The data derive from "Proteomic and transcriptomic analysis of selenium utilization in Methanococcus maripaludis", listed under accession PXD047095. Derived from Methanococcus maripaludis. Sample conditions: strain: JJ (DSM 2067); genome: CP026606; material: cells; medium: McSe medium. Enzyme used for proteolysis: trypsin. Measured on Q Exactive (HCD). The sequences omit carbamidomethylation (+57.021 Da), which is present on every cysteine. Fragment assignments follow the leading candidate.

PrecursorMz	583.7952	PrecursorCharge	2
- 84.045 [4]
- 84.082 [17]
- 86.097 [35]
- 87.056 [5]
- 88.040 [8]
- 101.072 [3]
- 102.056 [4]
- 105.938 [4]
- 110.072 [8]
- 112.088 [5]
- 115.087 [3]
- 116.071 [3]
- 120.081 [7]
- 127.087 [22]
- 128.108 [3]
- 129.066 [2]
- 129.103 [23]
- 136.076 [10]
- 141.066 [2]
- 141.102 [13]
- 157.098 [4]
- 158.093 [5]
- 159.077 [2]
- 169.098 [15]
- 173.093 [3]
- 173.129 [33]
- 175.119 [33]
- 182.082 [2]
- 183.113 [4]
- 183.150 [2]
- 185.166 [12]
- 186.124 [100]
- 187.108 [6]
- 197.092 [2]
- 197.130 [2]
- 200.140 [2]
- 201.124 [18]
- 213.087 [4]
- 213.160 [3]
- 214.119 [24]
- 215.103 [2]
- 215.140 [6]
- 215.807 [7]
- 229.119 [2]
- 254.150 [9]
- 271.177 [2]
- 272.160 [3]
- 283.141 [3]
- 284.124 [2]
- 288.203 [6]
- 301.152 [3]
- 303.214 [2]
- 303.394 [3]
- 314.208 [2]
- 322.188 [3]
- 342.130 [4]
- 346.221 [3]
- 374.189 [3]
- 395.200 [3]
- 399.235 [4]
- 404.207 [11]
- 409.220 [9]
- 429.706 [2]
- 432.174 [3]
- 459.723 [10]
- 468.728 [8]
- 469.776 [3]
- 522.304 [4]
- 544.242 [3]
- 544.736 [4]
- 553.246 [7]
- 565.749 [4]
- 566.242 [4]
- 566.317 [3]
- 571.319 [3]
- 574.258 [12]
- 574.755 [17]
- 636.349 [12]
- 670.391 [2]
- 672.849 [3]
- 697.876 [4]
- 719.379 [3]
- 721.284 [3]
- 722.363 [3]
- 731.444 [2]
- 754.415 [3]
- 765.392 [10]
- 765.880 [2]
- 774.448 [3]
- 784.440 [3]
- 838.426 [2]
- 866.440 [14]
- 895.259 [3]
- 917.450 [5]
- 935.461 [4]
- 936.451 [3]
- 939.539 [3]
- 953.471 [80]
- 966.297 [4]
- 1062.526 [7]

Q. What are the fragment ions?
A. 175.119 -> y(1) +R; 322.188 -> y(2) +F; 409.220 -> y(3) +S; 522.304 -> y(4) +I; 636.349 -> y(5) +N; 765.392 -> y(6) +E; 866.440 -> y(7) +T; 953.471 -> y(8) +S; 214.119 -> b(2) +NV; 301.152 -> b(3) +S; 158.093 -> y(1)-NH3; 935.461 -> y(8)-H2O; 936.451 -> y(8)-NH3; 468.728 -> y(8)-NH3++; 197.092 -> b(2)-NH3; 283.141 -> b(3)-H2O; 284.124 -> b(3)-NH3; 87.056 -> a(1); 186.124 -> a(2); 169.098 -> int. VS-H2O; 173.129 -> int. IS-CO; 183.113 -> int. IS-H2O; 187.108 -> int. VS; 201.124 -> int. IS; 432.174 -> int. STEN; 84.045 -> imm(E-H2O); 86.097 -> imm(L/I); 102.056 -> imm(E); 112.088 -> imm(R-NH3); 120.081 -> imm(F)

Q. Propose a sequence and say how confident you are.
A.
1) NVSTENISFR	firm

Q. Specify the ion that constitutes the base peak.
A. The signal at m/z 186.124 corresponds to a(2), namely the first 2 residues (NV), charge 1+, minus CO.

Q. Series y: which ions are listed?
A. y1, y2, y3, y4, y5, y6, y7 and y8.